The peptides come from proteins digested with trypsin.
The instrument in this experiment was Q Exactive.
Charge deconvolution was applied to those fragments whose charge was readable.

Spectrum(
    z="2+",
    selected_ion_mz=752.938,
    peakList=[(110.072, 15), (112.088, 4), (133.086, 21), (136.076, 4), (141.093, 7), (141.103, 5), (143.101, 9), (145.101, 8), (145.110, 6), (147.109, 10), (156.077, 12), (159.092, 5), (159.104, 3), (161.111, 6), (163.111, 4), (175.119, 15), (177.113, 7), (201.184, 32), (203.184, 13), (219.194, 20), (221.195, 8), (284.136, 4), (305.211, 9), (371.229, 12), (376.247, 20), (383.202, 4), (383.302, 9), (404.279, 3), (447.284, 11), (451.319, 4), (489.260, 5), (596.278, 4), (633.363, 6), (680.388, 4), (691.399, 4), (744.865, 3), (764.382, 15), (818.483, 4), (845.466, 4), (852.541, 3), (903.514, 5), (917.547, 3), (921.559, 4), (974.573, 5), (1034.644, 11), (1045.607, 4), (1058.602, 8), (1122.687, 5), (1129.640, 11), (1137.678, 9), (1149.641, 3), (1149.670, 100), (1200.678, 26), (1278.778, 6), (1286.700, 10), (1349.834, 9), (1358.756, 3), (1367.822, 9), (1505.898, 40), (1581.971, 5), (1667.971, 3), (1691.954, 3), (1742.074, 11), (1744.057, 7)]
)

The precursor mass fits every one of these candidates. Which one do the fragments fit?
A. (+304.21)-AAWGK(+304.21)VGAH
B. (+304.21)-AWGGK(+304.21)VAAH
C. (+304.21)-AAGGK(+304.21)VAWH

A fits best. How many b and y ions does each candidate match? 11 for A, 5 for B and 6 for C.

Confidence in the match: secure
Peak identities: [(110.07, "Imm-H"), (156.08, "y1"), (159.09, "Imm-W"), (284.14, "y3"), (305.21, "intact tag"), (376.25, "b1"), (383.20, "y4"), (447.28, "b2"), (633.36, "b3"), (1058.60, "y7"), (1122.69, "b5"), (1129.64, "y8"), (1278.78, "b7"), (1349.83, "b8")]